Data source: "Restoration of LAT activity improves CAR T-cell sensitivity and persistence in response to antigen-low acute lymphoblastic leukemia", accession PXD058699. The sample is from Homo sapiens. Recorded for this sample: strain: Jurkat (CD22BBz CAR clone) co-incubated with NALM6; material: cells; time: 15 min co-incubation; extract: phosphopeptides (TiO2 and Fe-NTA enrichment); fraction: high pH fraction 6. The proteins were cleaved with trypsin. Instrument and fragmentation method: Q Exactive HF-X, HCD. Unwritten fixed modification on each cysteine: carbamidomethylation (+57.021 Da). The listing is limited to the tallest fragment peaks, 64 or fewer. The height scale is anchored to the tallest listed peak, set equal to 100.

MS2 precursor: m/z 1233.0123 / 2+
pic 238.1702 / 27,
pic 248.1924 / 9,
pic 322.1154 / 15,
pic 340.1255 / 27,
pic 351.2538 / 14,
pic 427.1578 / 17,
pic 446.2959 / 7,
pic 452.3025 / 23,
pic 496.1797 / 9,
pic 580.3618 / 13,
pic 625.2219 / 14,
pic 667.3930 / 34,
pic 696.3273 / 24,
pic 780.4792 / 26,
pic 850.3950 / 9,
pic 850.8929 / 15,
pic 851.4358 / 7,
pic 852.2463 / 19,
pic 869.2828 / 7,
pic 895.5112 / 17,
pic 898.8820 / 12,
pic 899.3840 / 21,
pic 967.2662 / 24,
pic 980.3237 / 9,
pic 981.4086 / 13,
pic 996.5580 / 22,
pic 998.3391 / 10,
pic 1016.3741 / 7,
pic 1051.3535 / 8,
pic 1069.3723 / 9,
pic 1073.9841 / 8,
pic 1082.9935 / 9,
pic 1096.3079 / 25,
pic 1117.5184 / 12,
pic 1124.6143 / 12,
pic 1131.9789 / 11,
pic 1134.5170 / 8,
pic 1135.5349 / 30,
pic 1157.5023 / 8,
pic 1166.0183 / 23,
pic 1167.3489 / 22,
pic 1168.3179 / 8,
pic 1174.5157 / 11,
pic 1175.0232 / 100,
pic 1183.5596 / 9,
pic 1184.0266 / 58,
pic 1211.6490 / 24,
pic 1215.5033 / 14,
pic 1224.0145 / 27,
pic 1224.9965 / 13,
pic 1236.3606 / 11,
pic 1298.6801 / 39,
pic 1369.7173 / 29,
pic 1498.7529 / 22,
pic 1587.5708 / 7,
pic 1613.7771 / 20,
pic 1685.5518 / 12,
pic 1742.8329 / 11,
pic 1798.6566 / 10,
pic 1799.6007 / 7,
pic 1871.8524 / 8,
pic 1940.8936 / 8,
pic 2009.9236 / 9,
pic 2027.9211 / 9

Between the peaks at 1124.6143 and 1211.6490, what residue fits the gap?
The residue mass of serine (S) is 87.0320, which matches the gap of 87.0347.

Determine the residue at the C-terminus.
Lysine, K.

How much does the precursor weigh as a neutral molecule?
Evaluating 2 × (m/z − 1.00728) gives 2464.010 Da.

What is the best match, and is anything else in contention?
DSHSS[Phospho]EEDEASSQTDLSQTISK[Label:2H(4)]
Probability: 0.95

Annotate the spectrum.
precursor-H3PO4++ = 1184.03; y12 = 1298.68; y6 = 667.39; y13 = 1369.72; b3 = 340.13; precursor-H2O++ = 1224.01; y2 = 238.17; y7 = 780.48; b9 = 1096.31; b8 = 967.27; y11 = 1211.65; y4 = 452.30; b10 = 1167.35; y9 = 996.56; y14 = 1498.75; y15 = 1613.78; b7 = 852.25; y8 = 895.51; b4 = 427.16; b3-H2O = 322.12; b6-H3PO4 = 625.22; y3 = 351.25; y5 = 580.36; y10 = 1124.61; b15 = 1685.55; y20++ = 1131.98; y16 = 1742.83; b11-H2O = 1236.36; b9-H3PO4 = 998.34; b16 = 1798.66; y20-H3PO4++ = 1082.99; b10-H3PO4 = 1069.37; b5-H3PO4 = 496.18; y19-H3PO4 = 2027.92; y18-H3PO4 = 1940.89; y17 = 1871.85; b8-H3PO4 = 869.28; b15-H3PO4 = 1587.57

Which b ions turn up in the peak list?
b3, b4, b7, b8, b9, b10, b15 and b16.

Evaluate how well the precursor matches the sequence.
Expected m/z 1233.0105; deviation +1.5 ppm.

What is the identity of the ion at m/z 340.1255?
m/z: 340.1255 | Ion: b3 | Description: the first 3 residues (DSH), charge 1+

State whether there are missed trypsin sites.
Zero missed sites.